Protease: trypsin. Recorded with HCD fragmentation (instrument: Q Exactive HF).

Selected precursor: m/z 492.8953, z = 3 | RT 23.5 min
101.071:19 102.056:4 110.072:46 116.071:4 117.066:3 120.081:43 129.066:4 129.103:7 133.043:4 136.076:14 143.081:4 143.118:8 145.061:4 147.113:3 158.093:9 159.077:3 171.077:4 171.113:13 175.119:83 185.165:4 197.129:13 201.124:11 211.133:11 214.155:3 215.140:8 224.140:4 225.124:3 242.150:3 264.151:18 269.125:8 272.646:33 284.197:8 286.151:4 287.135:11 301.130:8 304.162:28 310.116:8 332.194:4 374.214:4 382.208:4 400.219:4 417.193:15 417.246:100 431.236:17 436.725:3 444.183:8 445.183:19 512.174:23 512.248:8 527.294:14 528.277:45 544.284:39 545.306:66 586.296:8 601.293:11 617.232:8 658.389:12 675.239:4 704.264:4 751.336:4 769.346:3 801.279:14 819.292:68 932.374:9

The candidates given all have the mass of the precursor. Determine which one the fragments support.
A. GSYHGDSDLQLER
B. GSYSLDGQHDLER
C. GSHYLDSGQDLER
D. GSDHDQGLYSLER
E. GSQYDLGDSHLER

Answer: A, GSYHGDSDLQLER.

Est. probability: 0.99
Matched peaks:
101.071: imm. Q
102.056: imm. E
110.072: imm. H
117.066: a2
136.076: imm. Y
145.061: b2
158.093: y1-NH3
175.119: y1
214.155: internal-LQ-CO
242.150: internal-LQ
264.151: y4-H2O^2
286.151: y2-H2O
287.135: y2-NH3
301.130: internal-YH
304.162: y2
310.116: internal-HGD
400.219: y3-NH3
417.246: y3
445.183: b4
527.294: y4-H2O
528.277: y4-NH3
545.306: y4
617.232: b6
658.389: y5
704.264: b7
801.279: b8-H2O
819.292: b8
932.374: b9